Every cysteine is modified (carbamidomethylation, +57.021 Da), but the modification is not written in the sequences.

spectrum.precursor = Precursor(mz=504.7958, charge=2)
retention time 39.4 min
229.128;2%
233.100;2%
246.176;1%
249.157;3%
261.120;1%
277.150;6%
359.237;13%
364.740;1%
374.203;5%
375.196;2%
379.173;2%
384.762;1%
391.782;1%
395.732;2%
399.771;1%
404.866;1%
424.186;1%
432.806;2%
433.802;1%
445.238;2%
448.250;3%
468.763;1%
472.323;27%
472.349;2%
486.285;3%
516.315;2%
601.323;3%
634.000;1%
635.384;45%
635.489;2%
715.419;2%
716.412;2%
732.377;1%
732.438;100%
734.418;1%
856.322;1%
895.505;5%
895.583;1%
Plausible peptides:
- LYPYLLAR: 99%
Mods: none; Backbone bonds with an ion: 5 of 7; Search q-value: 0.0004; Neutral mass: 1007.577 Da; Specificity: one end was not made by the enzyme; Stretches of unproven order: L6-R8
Fragment assignments:
y3: 359.237
y4: 472.323
y5: 635.384
y6: 732.438
y7: 895.505
y7++: 448.250
b2: 277.150
b3: 374.203
y2-NH3: 229.128
y6-NH3: 715.419
a2: 249.157
internal-YP: 261.120
internal-YPY: 424.186

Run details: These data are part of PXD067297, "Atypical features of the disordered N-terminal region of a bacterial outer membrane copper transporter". Derived from Caulobacter vibrioides NA1000. The digest was prepared with trypsin. MS/MS acquired on timsTOF Pro.